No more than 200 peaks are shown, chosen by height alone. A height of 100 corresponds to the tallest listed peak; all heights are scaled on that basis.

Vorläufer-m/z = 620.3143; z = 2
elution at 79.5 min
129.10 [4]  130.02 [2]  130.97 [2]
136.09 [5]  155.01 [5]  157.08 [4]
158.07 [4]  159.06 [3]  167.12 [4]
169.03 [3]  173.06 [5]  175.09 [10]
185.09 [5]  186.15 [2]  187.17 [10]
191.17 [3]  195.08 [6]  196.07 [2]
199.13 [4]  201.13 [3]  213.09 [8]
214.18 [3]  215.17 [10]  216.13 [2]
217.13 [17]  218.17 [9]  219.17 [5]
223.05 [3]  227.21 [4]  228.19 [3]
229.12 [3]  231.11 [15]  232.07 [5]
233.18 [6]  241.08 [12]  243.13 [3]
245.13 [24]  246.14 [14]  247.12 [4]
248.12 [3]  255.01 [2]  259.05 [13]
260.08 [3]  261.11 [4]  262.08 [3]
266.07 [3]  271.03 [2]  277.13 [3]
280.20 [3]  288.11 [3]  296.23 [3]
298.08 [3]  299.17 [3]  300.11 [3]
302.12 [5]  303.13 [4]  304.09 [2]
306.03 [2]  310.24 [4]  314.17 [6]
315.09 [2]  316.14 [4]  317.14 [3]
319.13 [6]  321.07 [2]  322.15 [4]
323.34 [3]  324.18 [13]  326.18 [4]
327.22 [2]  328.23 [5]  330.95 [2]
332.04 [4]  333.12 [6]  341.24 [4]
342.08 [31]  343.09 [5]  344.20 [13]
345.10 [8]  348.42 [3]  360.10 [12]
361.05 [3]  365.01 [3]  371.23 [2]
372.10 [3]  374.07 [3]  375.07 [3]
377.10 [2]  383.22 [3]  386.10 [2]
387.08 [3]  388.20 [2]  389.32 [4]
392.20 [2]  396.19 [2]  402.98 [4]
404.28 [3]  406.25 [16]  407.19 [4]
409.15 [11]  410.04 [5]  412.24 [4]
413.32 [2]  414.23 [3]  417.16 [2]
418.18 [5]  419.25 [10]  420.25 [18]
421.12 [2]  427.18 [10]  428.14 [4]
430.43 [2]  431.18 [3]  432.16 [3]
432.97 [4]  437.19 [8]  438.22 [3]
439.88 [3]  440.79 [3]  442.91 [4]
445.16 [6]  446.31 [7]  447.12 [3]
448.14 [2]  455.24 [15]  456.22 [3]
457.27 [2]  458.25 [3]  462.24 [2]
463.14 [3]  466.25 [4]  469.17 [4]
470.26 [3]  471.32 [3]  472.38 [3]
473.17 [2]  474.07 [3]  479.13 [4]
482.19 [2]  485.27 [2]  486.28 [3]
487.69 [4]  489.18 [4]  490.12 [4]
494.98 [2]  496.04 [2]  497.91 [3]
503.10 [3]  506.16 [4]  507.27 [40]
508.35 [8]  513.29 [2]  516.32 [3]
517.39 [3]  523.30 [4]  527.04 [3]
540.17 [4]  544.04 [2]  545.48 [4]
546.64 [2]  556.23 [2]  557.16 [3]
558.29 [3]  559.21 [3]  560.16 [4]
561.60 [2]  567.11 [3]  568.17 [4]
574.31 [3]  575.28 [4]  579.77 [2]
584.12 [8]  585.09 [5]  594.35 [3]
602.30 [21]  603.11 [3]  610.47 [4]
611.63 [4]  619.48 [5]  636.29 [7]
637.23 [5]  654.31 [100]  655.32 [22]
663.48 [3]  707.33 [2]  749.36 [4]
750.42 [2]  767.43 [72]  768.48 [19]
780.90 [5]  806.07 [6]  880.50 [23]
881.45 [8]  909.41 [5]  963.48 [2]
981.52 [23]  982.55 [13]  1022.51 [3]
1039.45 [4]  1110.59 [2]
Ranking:
- EETLLFTSSGR: very strong
Modified residues: none
Formula: C53H86N14O20
Monoisotopic mass: 1238.6143 Da
Precursor mass error: -0.2 ppm
Share of listed intensity explained: 41%
Protein: Cupin type-1 domain-containing protein (LOC101258989, A0A3Q7IWI5)
Protein positions: 454-464
Organism: Solanum lycopersicum
Order not shown by the fragments: S9-G10
Annotation:
* 175.09 = y1
* 319.13 = y3
* 406.25 = y4
* 507.27 = y5
* 654.31 = y6
* 767.43 = y7
* 880.50 = y8
* 981.52 = y9
* 1110.59 = y10
* 259.05 = b2
* 360.10 = b3
* 215.17 = y2-NH3
* 245.13 = y5-H2O 2+
* 241.08 = b2-H2O
* 342.08 = b3-H2O
* 455.24 = b4-H2O
* 231.11 = a2
* 361.05 = b3 isotope
* 407.19 = y4 isotope
* 456.22 = b4-H2O isotope
* 508.35 = y5 isotope
* 655.32 = y6 isotope
* 768.48 = y7 isotope
* 881.45 = y8 isotope
* 982.55 = y9 isotope

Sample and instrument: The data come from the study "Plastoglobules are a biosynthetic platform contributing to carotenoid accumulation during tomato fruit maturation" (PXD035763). The sample derives from Solanum lycopersicum. Recorded for this sample: strain: Micro-Tom; material: fruit plastoglobules. Peptides were generated by digestion with trypsin. Analysis was carried out on Orbitrap Exploris 480. Fragment m/z values are accurate only to about 0.5.